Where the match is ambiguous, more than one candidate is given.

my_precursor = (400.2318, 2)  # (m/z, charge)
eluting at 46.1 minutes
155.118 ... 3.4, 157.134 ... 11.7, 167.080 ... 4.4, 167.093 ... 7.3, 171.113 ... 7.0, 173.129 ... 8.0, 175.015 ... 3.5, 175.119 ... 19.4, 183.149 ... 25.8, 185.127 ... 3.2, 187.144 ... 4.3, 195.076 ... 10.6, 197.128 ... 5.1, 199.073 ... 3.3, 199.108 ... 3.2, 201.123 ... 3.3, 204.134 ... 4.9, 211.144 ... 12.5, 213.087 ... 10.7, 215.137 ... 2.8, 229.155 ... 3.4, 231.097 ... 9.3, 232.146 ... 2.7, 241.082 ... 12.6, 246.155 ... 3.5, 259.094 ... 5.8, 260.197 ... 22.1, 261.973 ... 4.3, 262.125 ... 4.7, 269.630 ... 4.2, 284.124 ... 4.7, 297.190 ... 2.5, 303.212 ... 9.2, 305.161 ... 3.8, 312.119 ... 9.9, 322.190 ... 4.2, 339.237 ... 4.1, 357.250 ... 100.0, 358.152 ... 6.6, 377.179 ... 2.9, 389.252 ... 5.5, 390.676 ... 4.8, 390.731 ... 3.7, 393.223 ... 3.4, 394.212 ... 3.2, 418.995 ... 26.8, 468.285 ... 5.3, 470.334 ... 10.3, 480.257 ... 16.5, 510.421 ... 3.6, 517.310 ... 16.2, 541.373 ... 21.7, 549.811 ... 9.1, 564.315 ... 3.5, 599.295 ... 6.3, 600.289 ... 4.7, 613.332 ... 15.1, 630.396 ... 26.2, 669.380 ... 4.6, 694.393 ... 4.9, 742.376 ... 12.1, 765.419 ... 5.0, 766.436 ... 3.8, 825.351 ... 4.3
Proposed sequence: EEALPLK, 0.95
Modified residues: none
Elemental formula: C36H62N8O12
Calculated mass: 798.4487 Da
Mass error: +0.4 ppm
Share of listed intensity explained: 33%
Observed mass: 798.449 Da
Fragment matches:
mz,ion
260.197,y(2)
357.250,y(3)
470.334,y(4)
541.373,y(5)
259.094,b(2)
339.237,y(3)-H2O
241.082,b(2)-H2O
312.119,b(3)-H2O
231.097,a(2)

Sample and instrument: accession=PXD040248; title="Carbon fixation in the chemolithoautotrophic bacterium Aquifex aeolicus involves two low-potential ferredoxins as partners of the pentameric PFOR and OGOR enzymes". Sample organism: Aquifex aeolicus. Experimental condition: strain: VF5; material: cells; medium: SME mineral medium with H2/CO2 and thiosulfate; time: late exponential phase; extract: soluble fraction. Digestion protease: trypsin. Fragmentation: HCD; instrument: Q Exactive.